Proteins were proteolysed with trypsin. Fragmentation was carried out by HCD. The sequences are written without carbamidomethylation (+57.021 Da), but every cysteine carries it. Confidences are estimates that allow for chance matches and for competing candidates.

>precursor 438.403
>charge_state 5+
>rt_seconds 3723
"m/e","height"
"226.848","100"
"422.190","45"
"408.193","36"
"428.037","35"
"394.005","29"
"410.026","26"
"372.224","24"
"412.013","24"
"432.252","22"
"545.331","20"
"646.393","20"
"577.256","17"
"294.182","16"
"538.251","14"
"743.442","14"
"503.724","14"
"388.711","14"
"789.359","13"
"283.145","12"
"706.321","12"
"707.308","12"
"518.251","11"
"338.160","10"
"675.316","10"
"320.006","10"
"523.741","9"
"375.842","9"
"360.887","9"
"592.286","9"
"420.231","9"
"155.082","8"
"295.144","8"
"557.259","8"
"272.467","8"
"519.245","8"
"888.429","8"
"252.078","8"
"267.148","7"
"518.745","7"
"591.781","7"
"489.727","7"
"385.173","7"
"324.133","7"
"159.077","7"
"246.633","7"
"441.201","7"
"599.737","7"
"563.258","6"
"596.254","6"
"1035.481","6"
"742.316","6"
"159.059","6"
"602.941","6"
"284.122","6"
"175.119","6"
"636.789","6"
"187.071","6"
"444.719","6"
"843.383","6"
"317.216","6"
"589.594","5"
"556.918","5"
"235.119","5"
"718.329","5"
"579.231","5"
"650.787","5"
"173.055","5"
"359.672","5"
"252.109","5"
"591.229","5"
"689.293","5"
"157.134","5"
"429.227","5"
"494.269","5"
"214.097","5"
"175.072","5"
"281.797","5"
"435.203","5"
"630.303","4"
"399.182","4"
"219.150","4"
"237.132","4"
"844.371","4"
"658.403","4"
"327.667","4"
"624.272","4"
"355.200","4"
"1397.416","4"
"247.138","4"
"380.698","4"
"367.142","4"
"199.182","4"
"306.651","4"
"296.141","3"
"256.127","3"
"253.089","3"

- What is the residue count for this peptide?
  Number of residues: 18.

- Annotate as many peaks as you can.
  294.182  y2 +FK
538.251  y4 +DE
675.316  y5 +H
338.160  y5²⁺
789.359  y6 +N
888.429  y7 +V
444.719  y7²⁺
1035.481  y8 +F
518.251  y8²⁺
591.781  y9²⁺ +F
556.918  y13³⁺
155.082  b2 +PG
284.122  b3 +E
706.321  b7
843.383  b8 +H
422.190  b8²⁺
281.797  b8³⁺
503.724  b9²⁺ +Y
577.256  b10²⁺ +F
385.173  b10³⁺
650.787  b11²⁺ +F
256.127  a3
324.133  int HGE
592.286  y9²⁺ iso1

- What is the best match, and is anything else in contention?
  PGEVHGEHYFFVNHDEFK (prob. 99%)